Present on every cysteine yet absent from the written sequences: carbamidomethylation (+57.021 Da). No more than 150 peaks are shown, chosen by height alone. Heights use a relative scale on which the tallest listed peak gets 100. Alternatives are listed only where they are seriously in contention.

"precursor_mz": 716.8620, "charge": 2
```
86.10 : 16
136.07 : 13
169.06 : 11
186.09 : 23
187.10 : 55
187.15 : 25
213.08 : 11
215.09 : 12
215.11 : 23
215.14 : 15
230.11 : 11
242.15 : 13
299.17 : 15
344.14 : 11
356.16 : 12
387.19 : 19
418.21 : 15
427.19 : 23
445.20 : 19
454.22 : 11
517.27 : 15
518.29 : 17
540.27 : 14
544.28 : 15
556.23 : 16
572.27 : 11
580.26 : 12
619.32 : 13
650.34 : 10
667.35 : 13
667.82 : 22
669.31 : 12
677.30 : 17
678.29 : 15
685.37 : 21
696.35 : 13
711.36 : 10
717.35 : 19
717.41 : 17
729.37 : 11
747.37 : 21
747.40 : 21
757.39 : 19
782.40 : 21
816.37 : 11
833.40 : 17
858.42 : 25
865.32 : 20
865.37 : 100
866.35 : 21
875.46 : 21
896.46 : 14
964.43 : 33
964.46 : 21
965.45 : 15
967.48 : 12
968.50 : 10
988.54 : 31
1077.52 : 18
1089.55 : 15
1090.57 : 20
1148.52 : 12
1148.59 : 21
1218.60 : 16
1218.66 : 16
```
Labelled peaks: immonium L/I (86.10) | b2 (215.11) | b3 (344.14) | y3-H2O (387.19) | b4-H2O (427.19) | b4 (445.20) | y4 (518.29) | b5-H2O (540.27) | y5 (619.32) | y11-H2O^2 (650.34) | b6-NH3 (669.31) | y6-H2O (729.37) | y6 (747.40) | y7-NH3 (858.42) | y7 (875.46) | y8 (988.54) | y10 (1218.60)
Hits: {"DVETLQQTIEEK": 0.99}
Elemental formula: C60H101N15O25
Calculated mass: 1431.7093 Da
Error: +0.1 ppm
Share of listed intensity explained: 25%
Cleavages seen: 7 of 11
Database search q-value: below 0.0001
Protein: Golgin subfamily B member 1 (GOLGB1, Q14789)
Location: 888-899
Species: Homo sapiens
Order taken from the database: D1-V2, I9-K12

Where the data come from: The sample under study is from Homo sapiens. Digest: trypsin. Mass spectrometer used: TripleTOF 5600.